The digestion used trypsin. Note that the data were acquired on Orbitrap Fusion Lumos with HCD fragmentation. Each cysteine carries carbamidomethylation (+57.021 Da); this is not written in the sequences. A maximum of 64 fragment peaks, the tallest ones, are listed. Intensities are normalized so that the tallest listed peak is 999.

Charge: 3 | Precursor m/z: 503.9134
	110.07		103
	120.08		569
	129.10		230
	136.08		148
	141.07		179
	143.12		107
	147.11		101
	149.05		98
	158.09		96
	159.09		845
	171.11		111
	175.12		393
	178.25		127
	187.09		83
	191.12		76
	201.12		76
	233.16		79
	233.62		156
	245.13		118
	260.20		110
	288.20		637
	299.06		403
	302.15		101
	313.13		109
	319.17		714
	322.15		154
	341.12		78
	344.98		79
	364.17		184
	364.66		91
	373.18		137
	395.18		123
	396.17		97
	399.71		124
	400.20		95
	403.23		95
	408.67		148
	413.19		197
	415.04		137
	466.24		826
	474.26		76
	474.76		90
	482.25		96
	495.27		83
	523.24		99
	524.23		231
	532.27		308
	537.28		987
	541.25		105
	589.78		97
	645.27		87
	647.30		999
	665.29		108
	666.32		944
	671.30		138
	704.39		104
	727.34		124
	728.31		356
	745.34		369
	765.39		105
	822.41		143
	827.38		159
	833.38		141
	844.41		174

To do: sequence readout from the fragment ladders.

Precursor neutral mass is 1508.718 Da (m/z 503.9134, charge state 3+).

Start at 19.018 (water plus a proton) and follow the y series from the C-terminus:
y1 175.12: +156.10 = R
y3 319.17: +144.05 = maybe G + S; order not shown
y4 466.24: +147.07 = F
y5 537.28: +71.04 = A
y6 666.32: +129.04 = E
y7 765.39: +99.07 = V
y8 822.41: +57.02 = G
Subtract the last y ion from the whole peptide (MH+): 687.32 = an unresolved gap

b ions: N-terminus first, starting mass one proton (1.007):
b ion 413.19: +412.18 = an unresolved gap
b ion 541.25: +128.06 = Q
b ion 745.34: +204.09 = maybe F + G; order not shown
b ion 844.41: +99.07 = V

Joining the ladders at b 541.25 and y 822.41: 147.07 = F

So far the sequence reads [412.18]QFGVEAF[144.05]R, with masses in place of the unread parts.

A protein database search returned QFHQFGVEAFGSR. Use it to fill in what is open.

412.18 Da is QFH, whose residues add up to 412.186.
144.05 Da is GS, whose residues add up to 144.053.
Its calculated mass is 1508.716 Da, and the precursor gives 1508.718.

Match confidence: 99%
Fragment assignments: 175.12 -> y1, 319.17 -> y3, 466.24 -> y4, 233.62 -> y4(2+), 537.28 -> y5, 666.32 -> y6, 765.39 -> y7, 822.41 -> y8, 413.19 -> b3, 541.25 -> b4, 745.34 -> b6, 373.18 -> b6(2+), 844.41 -> b7, 158.09 -> y1-NH3, 302.15 -> y3-NH3, 395.18 -> b3-H2O, 396.17 -> b3-NH3, 523.24 -> b4-H2O, 524.23 -> b4-NH3, 671.30 -> b5-NH3, 727.34 -> b6-H2O, 728.31 -> b6-NH3, 364.17 -> b6-H2O(2+), 364.66 -> b6-NH3(2+), 827.38 -> b7-NH3, 110.07 -> H immonium, 120.08 -> F immonium
Probable second peptide in the scan: DGWDEDLR/2 at m/z 503.22, with 288.20 -> y2, 403.23 -> y3, 532.27 -> y4, 647.30 -> y5, 833.38 -> y6